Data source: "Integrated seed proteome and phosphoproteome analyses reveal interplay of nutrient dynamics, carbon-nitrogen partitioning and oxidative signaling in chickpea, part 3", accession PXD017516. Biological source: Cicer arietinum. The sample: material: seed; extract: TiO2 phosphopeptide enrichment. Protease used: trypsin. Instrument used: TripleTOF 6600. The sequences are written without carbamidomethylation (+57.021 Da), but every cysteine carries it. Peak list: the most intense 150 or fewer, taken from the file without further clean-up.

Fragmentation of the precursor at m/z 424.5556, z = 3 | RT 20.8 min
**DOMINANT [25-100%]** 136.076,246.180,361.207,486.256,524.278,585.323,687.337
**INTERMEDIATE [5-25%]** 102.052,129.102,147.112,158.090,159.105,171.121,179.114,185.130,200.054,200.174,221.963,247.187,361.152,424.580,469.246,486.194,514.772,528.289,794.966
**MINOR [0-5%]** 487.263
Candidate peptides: {"KVEEVYYDVK": "very high"}
Modifications: none
Chemical formula: C59H90N12O19
Calculated mass: 1270.6445 Da
Share of listed intensity explained: 76%
Bonds covered: 6 of 9
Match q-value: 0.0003
Organism: Cicer arietinum
Observed mass: 1270.645 Da
Order taken from the database: K1-E4
Fragment annotation: 129.102 is y1-H2O, 136.076 is Y immonium, 147.112 is y1, 200.174 is a2, 246.180 is y2, 361.207 is y3, 486.256 is b4, 487.263 is b4 13C, 524.278 is y4, 585.323 is b5, 687.337 is y5